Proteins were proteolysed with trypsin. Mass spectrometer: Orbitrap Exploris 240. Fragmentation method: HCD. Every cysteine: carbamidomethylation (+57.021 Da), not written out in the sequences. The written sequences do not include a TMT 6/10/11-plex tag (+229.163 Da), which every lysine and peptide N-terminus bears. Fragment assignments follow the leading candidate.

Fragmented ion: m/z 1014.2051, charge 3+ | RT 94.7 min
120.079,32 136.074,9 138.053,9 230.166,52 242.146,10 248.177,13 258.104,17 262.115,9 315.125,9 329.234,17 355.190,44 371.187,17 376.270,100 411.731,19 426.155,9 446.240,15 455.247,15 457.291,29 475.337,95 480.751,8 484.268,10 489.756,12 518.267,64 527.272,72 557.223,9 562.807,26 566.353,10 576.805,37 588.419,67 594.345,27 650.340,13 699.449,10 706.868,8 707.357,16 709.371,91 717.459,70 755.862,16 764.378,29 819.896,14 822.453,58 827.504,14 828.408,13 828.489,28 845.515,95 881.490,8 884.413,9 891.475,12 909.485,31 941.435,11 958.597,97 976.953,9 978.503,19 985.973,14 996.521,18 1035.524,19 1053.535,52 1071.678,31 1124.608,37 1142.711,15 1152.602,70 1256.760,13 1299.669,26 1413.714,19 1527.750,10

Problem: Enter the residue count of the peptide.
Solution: Number of residues: 23.

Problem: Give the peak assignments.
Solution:
376.270	y1 +K
475.337	y2 +V
588.419	y3 +I
717.459	y4 +E
845.515	y5 +Q
958.597	y6 +I
1071.678	y7 +I
1142.711	y8 +A
1256.760	y9 +N
329.234	b1 +V
457.291	b2 +Q
594.345	b3 +H
709.371	b4 +D
355.190	b4(2+)
822.453	b5 +L
411.731	b5(2+)
909.485	b6 +S
455.247	b6(2+)
996.521	b7 +S
1053.535	b8 +G
527.272	b8(2+)
1152.602	b9 +V
576.805	b9(2+)
1299.669	b10 +F
650.340	b10(2+)
1413.714	b11 +N
707.357	b11(2+)
1527.750	b12 +N
764.378	b12(2+)
828.408	b13(2+) +Q
699.449	y4-H2O
827.504	y5-H2O
828.489	y5-NH3
891.475	b6-H2O
446.240	b6-H2O(2+)
978.503	b7-H2O
489.756	b7-H2O(2+)
1035.524	b8-H2O
518.267	b8-H2O(2+)
755.862	b12-NH3(2+)
819.896	b13-NH3(2+)
884.413	b14-NH3(2+)
941.435	b15-NH3(2+)
976.953	b16-NH3(2+)
566.353	a3
881.490	a6
1124.608	a9
242.146	internal IQ
258.104	internal QE
262.115	internal FN
315.125	internal ENA
371.187	internal IQE
484.268	internal IIQE
120.079	imm F
230.166	cleaved tag

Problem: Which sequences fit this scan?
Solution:
* VQHDLSSGVFNNQENAIIQEIVK 0.99

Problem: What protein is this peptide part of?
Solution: Potassium/sodium hyperpolarization-activated cyclic nucleotide-gated channel 2 (Hcn2, O88703), residues 647 to 669.

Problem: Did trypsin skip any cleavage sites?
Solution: No, none.

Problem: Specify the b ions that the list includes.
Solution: b1, b2, b3, b4, b5, b6, b7, b8, b9, b10, b11, b12 and b13.

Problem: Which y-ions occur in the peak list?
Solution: y1, y2, y3, y4, y5, y6, y7, y8 and y9.